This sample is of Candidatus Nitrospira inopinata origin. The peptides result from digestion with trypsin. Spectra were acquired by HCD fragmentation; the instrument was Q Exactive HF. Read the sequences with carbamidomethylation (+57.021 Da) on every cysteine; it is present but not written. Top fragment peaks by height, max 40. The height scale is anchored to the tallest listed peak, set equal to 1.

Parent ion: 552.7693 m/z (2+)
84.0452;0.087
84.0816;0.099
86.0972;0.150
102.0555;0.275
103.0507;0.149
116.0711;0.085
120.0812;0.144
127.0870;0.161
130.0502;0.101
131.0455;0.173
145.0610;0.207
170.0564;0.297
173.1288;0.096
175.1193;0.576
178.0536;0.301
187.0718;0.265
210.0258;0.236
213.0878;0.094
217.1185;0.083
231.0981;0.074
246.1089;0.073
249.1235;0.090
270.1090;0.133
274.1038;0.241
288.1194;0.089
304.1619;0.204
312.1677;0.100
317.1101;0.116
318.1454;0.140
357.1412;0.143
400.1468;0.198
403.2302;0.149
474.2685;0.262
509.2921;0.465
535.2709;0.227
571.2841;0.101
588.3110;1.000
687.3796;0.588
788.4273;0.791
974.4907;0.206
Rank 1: [Carbamyl]-SGETVNAVER [good, 90%]
Elemental formula: C43H73N15O19; Bond coverage: 8 of 9; Neutral mass: 1103.524 Da; Order not fixed by the main ion series: G2-E3
Matched peaks: {"Imm-E-H2O": 84.0452, "Imm-E": 102.0555, "a(1)": 103.0507, "b(1)": 131.0455, "b(2)-H2O": 170.0564, "y(1)": 175.1193, "GE internal": 187.0718, "ET-H2O internal": 213.0878, "ET internal": 231.0981, "GET-H2O internal": 270.1090, "GET internal": 288.1194, "y(2)": 304.1619, "b(3)": 317.1101, "b(4)-H2O": 400.1468, "y(3)": 403.2302, "y(4)": 474.2685, "y(5)-NH3": 571.2841, "y(5)": 588.3110, "y(6)": 687.3796, "y(7)": 788.4273, "y(9)": 974.4907}